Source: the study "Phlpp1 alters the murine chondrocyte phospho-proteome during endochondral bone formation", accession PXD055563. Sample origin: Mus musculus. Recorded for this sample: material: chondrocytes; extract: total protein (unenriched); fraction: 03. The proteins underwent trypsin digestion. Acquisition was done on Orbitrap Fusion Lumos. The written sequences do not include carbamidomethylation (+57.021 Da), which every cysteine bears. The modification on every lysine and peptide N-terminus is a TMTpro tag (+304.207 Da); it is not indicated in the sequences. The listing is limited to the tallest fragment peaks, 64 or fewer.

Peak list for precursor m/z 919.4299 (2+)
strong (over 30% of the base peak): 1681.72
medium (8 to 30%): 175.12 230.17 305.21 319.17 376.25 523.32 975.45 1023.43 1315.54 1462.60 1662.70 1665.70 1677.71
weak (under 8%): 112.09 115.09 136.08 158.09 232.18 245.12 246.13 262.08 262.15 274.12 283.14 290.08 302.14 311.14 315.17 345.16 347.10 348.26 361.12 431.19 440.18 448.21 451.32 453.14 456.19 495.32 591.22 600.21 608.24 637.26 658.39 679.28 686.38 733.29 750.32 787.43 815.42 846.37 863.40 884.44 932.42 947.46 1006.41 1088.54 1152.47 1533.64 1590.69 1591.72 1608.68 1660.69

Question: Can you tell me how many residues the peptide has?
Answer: Residue count: 13.

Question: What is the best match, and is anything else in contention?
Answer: AFYECLAACEGSR
Assignment confidence: secure, 99%
Other possibilities: nothing close

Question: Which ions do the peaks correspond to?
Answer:
  112.09 imm R-17
  136.08 imm Y
  158.09 y1-17
  175.12 y1
  245.12 y2-17
  246.13 int(CL-28)
  262.08 int(EC-28)
  262.15 y2
  274.12 int(CL)
  283.14 int(FY-28)
  290.08 int(EC)
  302.14 y3-17
  305.21 intact tag
  311.14 int(FY)
  319.17 y3
  345.16 int(CLA)
  347.10 int(CEG)
  348.26 a1
  361.12 int(ACE)
  376.25 b1
  431.19 y4-17
  440.18 int(FYE)
  448.21 y4
  453.14 int(YEC)
  495.32 a2
  523.32 b2
  591.22 y5-17
  600.21 int(FYEC)
  608.24 y5
  658.39 a3
  679.28 y6
  686.38 b3
  733.29 y7-17
  750.32 y7
  787.43 a4
  815.42 b4
  846.37 y8-17
  863.40 y8
  947.46 a5
  975.45 b5
  1006.41 y9-17
  1023.43 y9
  1088.54 b6
  1152.47 y10
  1315.54 y11
  1462.60 y12

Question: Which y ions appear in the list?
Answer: y1, y2, y3, y4, y5, y6, y7, y8, y9, y10, y11 and y12.